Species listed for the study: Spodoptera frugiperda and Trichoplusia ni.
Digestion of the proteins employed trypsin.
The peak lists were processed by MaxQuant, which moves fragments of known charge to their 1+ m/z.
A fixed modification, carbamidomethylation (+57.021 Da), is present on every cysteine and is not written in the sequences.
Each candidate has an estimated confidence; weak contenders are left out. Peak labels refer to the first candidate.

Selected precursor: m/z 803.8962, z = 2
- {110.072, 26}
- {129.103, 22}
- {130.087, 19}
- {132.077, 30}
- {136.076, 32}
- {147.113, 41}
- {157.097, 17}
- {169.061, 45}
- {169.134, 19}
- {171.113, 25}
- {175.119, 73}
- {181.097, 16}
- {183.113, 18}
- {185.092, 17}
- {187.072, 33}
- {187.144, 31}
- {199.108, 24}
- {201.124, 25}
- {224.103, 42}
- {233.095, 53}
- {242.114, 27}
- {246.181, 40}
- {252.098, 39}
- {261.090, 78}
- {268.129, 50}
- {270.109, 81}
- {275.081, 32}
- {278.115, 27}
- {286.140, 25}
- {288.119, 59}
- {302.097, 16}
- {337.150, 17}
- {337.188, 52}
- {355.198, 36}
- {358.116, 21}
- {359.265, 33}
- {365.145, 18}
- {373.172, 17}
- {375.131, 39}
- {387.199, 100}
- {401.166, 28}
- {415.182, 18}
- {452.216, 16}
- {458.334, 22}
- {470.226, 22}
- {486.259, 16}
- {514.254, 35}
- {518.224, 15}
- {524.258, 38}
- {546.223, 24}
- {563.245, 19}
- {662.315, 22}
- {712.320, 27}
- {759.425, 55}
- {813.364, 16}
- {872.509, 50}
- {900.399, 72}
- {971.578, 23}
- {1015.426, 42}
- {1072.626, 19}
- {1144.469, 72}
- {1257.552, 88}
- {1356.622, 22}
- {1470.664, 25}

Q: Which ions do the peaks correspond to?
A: 129.103 y1-H2O, 130.087 y1-NH3, 147.113 y1, 233.095 a2, 246.181 y2, 261.090 b2, 302.097 internal GED, 359.265 y3, 375.131 b3, 401.166 internal GEDV, 415.182 internal LGED, 458.334 y4, 759.425 y7, 872.509 y8, 971.578 y9, 1072.626 y10

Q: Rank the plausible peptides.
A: MENCTVLGEDVIVK
Chance of being right: 99%

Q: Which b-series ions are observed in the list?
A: b2 and b3.